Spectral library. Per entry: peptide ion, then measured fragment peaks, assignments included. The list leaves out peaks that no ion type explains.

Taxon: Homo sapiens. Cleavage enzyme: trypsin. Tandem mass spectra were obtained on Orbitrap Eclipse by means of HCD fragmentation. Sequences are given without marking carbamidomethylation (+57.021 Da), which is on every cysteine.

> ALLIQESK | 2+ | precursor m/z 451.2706
<pre>
830.4902	91 "y7"
717.4091	845 "y6"
700.3989	123 "y6-NH3"
604.3260	547 "y5"
491.2472	297 "y4"
474.2201	258 "y4-NH3"
473.2326	153 "y4-H2O"
371.1895	75 "internal IQE"
363.1874	139 "y3"
345.1802	163 "y3-H2O"
298.2140	85 "b3"
234.1445	104 "y2"
185.1279	439 "b2"
157.1331	999 "a2"
147.1129	215 "y1"
130.0864	119 "y1-NH3"
129.1021	781 "y1-H2O"
</pre>
Confidence: 99%

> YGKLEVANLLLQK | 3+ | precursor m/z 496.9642
<pre>
875.4575	319 "b8"
799.5066	328 "y7"
761.4127	287 "b7"
728.4675	298 "y6"
690.3808	451 "b6"
614.4241	312 "y5"
591.3106	535 "b5"
501.3388	714 "y4"
462.2694	162 "b4"
388.2542	781 "y3"
299.1732	185 "internal ANL"
275.1717	387 "y2"
258.1452	401 "y2-NH3"
257.1618	354 "y2-H2O"
242.1504	256 "internal LQ"
228.1339	210 "internal NL"
186.1215	173 "y3-NH3²⁺"
147.1127	299 "y1"
136.0751	999 "immonium Y"
129.1025	693 "y1-H2O"
</pre>
Confidence: 99%

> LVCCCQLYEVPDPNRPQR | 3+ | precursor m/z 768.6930
<pre>
1046.4581	999 "y16²⁺"
979.4891	159 "y8"
966.9527	666 "y15²⁺ M+1"
966.4459	476 "y15²⁺"
886.4307	483 "y14²⁺"
806.4213	249 "y13²⁺"
750.4062	206 "y6-NH3"
742.3853	316 "y12²⁺"
697.9705	136 "y16³⁺"
685.8413	478 "y11²⁺"
539.7838	166 "y9²⁺"
490.2511	156 "y8²⁺"
384.2151	703 "y6²⁺"
321.0678	127 "internal CC"
185.1643	582 "a2"
175.1178	174 "y1"
133.0429	173 "immonium C(cam)"
</pre>
Confidence: 99%